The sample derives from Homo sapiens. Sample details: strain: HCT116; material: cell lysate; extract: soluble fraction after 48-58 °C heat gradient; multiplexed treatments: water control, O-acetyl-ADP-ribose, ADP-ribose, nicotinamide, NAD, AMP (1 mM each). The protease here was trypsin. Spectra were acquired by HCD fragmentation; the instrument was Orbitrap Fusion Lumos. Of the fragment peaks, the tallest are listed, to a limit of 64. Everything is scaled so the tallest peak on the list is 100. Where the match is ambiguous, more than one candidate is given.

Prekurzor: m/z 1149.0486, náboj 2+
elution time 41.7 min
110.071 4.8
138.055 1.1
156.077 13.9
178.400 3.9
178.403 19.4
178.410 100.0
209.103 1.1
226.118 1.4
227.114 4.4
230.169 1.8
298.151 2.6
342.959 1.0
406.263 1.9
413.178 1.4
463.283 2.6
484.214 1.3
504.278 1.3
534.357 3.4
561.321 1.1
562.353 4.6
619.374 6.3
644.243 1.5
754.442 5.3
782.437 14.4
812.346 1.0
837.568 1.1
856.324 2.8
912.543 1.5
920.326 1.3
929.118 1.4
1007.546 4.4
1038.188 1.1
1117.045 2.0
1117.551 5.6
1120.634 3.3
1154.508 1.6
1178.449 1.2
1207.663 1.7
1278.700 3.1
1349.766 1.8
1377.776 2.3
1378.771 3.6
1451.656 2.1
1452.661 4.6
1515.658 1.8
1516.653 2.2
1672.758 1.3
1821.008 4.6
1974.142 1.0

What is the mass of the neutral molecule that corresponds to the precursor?
Applying (m/z − 1.00728) × 2 yields 2296.083 Da.

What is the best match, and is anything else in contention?
(tmtpro)-TGVGYPQLSAVM(ox)EC(cam)ADAAH [high]

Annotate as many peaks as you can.
110.071 [imm H], 156.077 [y1], 209.103 [y2-18], 227.114 [y2], 298.151 [y3], 406.263 [b1], 413.178 [y4], 463.283 [b2], 484.214 [y5], 534.357 [a3], 562.353 [b3], 619.374 [b4], 644.243 [y6], 754.442 [a5], 782.437 [b5], 856.324 [y8-64], 920.326 [y8], 1007.546 [b7], 1117.045 [parent-64^2], 1120.634 [b8], 1207.663 [b9], 1278.700 [b10], 1349.766 [a11], 1377.776 [b11], 1378.771 [b11 iso1], 1451.656 [y14-64], 1515.658 [y14], 1516.653 [y14 iso1]

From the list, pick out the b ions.
b1, b2, b3, b4, b5, b7, b8, b9, b10 and b11.

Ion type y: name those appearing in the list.
y1, y2, y3, y4, y5, y6, y8 and y14.